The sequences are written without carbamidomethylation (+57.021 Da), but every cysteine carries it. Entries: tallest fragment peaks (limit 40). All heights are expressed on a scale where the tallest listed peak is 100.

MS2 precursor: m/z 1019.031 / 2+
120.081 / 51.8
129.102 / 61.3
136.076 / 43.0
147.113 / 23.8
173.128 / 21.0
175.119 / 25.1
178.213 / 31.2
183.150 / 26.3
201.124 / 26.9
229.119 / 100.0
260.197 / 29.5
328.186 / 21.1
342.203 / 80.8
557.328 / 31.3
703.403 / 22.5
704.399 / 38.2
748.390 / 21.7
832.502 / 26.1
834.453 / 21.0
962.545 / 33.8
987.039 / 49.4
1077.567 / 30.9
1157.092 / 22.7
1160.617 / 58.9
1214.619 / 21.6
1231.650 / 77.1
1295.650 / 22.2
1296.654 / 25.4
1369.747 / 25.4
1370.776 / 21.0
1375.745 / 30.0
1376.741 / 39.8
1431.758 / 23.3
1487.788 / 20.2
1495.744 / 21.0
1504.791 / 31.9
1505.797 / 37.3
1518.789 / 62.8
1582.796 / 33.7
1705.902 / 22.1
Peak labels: 175.119 = y1 +R; 834.453 = y7; 962.545 = y8 +K; 1077.567 = y9 +D; 1295.650 = y11 +AM(ox); 1495.744 = y13 +SI; 748.390 = y13 2+; 1582.796 = y14 +S; 229.119 = b2 +VE; 342.203 = b3 +L; 1160.617 = y10-CH4SO; 1231.650 = y11-CH4SO; 1431.758 = y13-CH4SO; 1518.789 = y14-CH4SO; 201.124 = a2; 987.039 = prec-CH4SO 2+; 120.081 = imm F; 1296.654 = y11 isotope
Potential peptides:
1. VELISSIAM(ox)DKNVEFAVR: 0.90
Modifications: oxidation on M9; Monoisotopic mass: 2036.0612 Da; Observed mass: 2036.047 Da

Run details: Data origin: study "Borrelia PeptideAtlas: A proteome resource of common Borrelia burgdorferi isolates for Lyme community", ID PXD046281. Sample organism: Borreliella burgdorferi. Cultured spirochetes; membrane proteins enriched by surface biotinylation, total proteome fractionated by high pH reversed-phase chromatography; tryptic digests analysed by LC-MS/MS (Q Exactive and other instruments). The sample: run type: fraction series; strain: B31-5A4; extract: total proteome, high pH reversed-phase fractionation; fraction: fraction 10.